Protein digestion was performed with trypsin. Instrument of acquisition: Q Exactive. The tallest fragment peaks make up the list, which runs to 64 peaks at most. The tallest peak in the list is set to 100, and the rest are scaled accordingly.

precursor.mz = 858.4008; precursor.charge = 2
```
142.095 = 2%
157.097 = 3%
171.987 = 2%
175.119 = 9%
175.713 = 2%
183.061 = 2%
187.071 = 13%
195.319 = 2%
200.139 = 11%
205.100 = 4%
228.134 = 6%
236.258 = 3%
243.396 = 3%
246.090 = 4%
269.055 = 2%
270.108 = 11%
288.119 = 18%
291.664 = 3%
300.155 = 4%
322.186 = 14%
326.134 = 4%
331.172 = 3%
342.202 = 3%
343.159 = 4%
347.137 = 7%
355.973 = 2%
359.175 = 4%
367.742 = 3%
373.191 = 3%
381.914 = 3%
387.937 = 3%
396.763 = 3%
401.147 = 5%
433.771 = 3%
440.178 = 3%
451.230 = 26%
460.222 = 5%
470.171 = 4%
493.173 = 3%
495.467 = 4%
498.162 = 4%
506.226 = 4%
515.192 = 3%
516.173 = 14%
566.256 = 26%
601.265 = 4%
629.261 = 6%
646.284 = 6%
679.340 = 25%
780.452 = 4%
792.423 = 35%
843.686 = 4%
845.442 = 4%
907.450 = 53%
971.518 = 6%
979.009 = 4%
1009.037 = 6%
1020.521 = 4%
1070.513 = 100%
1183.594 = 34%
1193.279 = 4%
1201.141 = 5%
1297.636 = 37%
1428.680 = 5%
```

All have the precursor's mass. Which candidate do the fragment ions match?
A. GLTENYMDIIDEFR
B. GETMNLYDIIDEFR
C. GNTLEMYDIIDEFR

It's B: GETMNLYDIIDEFR.

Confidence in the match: 99%
Peaks accounted for: 175.119 y1+, 187.071 b2+, 200.139 int. NL-CO, 228.134 int. NL, 246.090 int. MN, 270.108 b3-H2O+, 288.119 b3+, 322.186 y2+, 342.202 int. DII, 347.137 int. TMN, 359.175 int. MNL, 401.147 b4-H2O+, 451.230 y3+, 460.222 int. TMNL, 506.226 int. NLYD, 515.192 b5-H2O+, 516.173 b5-NH3+, 566.256 y4+, 629.261 b6-NH3+, 646.284 b6+, 679.340 y5+, 792.423 y6+, 907.450 y7+, 1070.513 y8+, 1183.594 y9+, 1297.636 y10+, 1428.680 y11+